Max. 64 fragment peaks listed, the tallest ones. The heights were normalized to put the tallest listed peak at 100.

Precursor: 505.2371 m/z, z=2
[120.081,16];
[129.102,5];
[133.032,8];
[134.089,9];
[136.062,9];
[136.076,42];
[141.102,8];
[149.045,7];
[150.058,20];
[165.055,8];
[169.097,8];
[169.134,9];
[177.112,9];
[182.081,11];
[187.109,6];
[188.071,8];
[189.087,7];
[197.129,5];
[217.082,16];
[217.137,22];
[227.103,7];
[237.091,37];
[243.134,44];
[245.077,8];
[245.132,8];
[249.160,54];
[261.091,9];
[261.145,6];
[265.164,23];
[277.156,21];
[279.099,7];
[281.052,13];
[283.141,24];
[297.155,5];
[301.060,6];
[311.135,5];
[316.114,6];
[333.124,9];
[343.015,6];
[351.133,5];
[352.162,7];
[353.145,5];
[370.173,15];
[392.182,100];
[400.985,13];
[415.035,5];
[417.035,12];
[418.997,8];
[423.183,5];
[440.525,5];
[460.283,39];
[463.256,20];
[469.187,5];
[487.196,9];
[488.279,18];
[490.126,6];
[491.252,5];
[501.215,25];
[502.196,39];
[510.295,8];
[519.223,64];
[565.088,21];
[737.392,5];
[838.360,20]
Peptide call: LYDVPANSM
Probability correct: 99%
Modified residues: none
Chemical formula: C44H68N10O15S
Calculated monoisotopic mass: 1008.4586 Da
Bonds covered: 6 of 8
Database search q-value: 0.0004
Peak labels: 136.076 (imm. Y); 141.102 (internal PA-CO); 150.058 (y1); 169.097 (internal PA); 169.134 (internal VP-CO); 197.129 (internal VP); 237.091 (y2); 249.160 (a2); 277.156 (b2); 279.099 (internal YD); 283.141 (internal PAN); 333.124 (y3-H2O); 351.133 (y3); 370.173 (internal PANS); 392.182 (b3); 463.256 (a4); 491.252 (b4); 501.215 (y5-H2O); 502.196 (y5-NH3); 519.223 (y5)

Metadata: The sample material stems from Homo sapiens. Sample conditions: material: primary tumor tissue (sigmoid colon); clinical group: colon adenocarcinoma; extract: HLA class I peptides (W6/32 immunoprecipitation). There was no protease digestion in this experiment. Mass spectrometer: Orbitrap Ascend.